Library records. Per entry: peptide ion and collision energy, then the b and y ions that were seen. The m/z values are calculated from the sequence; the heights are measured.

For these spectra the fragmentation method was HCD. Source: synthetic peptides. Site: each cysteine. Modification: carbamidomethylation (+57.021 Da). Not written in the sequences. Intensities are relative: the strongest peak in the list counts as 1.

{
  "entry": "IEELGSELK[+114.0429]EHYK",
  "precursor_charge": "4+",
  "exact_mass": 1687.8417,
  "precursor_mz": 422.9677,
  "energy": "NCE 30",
  "mz_array": [147.113, 243.134, 310.176, 372.177, 383.196, 409.711, 439.898, 447.235, 466.253, 485.261, 530.775, 542.282, 574.291, 576.278, 602.801, 629.314, 659.344, 818.416, 931.500, 1060.542],
  "intensity_array": [0.41, 1.00, 0.58, 0.87, 0.07, 0.28, 0.05, 0.35, 0.76, 0.19, 0.21, 0.10, 0.67, 0.50, 0.91, 0.04, 0.22, 0.52, 0.24, 0.04],
  "ann": ["y1", "b2", "y2", "b3", "y8+++", "y5++", "y10+++", "y3", "y6++", "b4", "y7++", "b5", "y8++", "y4", "y9++", "b6", "y10++", "y5", "y6", "y7"]
}

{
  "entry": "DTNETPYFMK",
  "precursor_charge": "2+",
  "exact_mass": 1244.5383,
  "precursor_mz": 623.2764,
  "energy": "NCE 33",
  "mz_array": [147.113, 217.082, 278.153, 331.125, 343.173, 425.222, 460.167, 561.215, 588.285, 685.338, 786.385, 915.428, 1029.471],
  "intensity_array": [0.25, 0.17, 0.24, 0.06, 0.05, 0.40, 0.05, 0.02, 0.11, 1.00, 0.39, 0.16, 0.19],
  "ann": ["y1", "b2", "y2", "b3", "y5++", "y3", "b4", "b5", "y4", "y5", "y6", "y7", "y8"]
}

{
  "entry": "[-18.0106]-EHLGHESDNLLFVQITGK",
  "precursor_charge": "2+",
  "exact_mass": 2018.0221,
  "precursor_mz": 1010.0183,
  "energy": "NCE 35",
  "mz_array": [147.113, 204.134, 249.098, 305.182, 362.182, 418.266, 419.204, 501.207, 546.325, 556.263, 557.749, 614.291, 645.393, 685.305, 687.826, 737.360, 772.337, 792.461, 800.920, 801.389, 829.431, 857.931, 887.364, 905.545, 1001.407, 1018.630, 1114.491, 1132.672, 1227.575, 1247.699, 1334.731, 1374.644, 1463.774, 1473.712, 1600.833, 1601.771, 1657.854, 1714.855],
  "intensity_array": [0.22, 0.54, 0.54, 1.00, 0.23, 0.46, 0.29, 0.65, 0.29, 0.44, 0.96, 0.32, 0.20, 0.37, 0.10, 0.02, 0.09, 0.17, 0.02, 0.03, 0.02, 0.01, 0.19, 0.06, 0.44, 0.02, 0.65, 0.03, 0.53, 0.01, 0.04, 0.29, 0.05, 0.15, 0.01, 0.10, 0.01, 0.01],
  "ann": ["y1", "y2", "b2", "y3", "b3", "y4", "b4", "b9++", "y5", "b5", "b10++", "b11++", "y6", "b6", "b12++", "b13++", "b7", "y7", "y14++", "b14++", "y15++", "b15++", "b8", "y8", "b9", "y9", "b10", "y10", "b11", "y11", "y12", "b12", "y13", "b13", "y14", "b14", "y15", "b15"]
}

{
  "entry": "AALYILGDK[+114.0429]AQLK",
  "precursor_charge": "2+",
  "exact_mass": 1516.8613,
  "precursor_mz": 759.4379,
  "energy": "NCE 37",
  "mz_array": [143.081, 147.113, 256.166, 260.197, 388.255, 419.229, 459.293, 493.785, 532.313, 701.430, 816.457, 817.445, 873.479, 986.563, 1099.647, 1262.710],
  "intensity_array": [0.14, 0.12, 1.00, 0.06, 0.11, 0.35, 0.23, 0.06, 0.10, 0.26, 0.15, 0.04, 0.75, 0.72, 0.36, 0.14],
  "ann": ["b2", "y1", "b3", "y2", "y3", "b4", "y4", "y8++", "b5", "y5", "y6", "b8", "y7", "y8", "y9", "y10"]
}

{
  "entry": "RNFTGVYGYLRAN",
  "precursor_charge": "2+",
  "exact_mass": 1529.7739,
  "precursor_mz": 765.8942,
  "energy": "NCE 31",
  "mz_array": [360.199, 519.267, 664.349, 675.357, 693.368, 699.867, 838.421, 856.431, 895.442, 1012.521, 1058.505, 1113.569, 1171.589, 1260.637, 1374.680],
  "intensity_array": [0.17, 0.18, 1.00, 0.55, 0.16, 0.37, 0.32, 0.25, 0.65, 0.23, 0.72, 0.30, 0.25, 0.27, 0.64],
  "ann": ["y3", "b4", "b11++", "b6", "y6", "b12++", "b7", "y7", "b8", "y9", "b9", "y10", "b10", "y11", "y12"]
}

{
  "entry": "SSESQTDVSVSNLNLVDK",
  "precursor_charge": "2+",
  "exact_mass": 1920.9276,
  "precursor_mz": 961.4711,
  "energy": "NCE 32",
  "mz_array": [147.113, 175.071, 262.140, 304.114, 361.208, 391.146, 474.292, 519.205, 588.335, 620.252, 701.419, 735.279, 815.462, 834.348, 902.494, 1001.563, 1088.595, 1187.663, 1302.690, 1403.738, 1531.796],
  "intensity_array": [0.14, 0.18, 0.49, 0.26, 0.29, 0.16, 0.24, 0.07, 0.45, 0.07, 0.20, 0.13, 0.19, 0.08, 0.77, 0.28, 1.00, 0.32, 0.28, 0.43, 0.04],
  "ann": ["y1", "b2", "y2", "b3", "y3", "b4", "y4", "b5", "y5", "b6", "y6", "b7", "y7", "b8", "y8", "y9", "y10", "y11", "y12", "y13", "y14"]
}

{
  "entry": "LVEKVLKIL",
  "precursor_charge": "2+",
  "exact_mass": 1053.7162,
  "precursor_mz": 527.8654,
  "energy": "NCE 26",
  "mz_array": [213.160, 245.186, 342.202, 373.281, 405.776, 421.789, 462.318, 470.297, 471.323, 486.365, 569.366, 585.433, 682.450, 713.528, 810.545, 842.571, 923.629, 941.639],
  "intensity_array": [0.61, 0.56, 0.08, 0.16, 0.19, 0.29, 1.00, 0.13, 0.37, 0.12, 0.29, 0.09, 0.40, 0.16, 0.50, 0.71, 0.13, 0.12],
  "ann": ["b2", "y2", "b3", "y3", "b7++", "y7++", "b8++", "b4", "y8++", "y4", "b5", "y5", "b6", "y6", "b7", "y7", "b8", "y8"]
}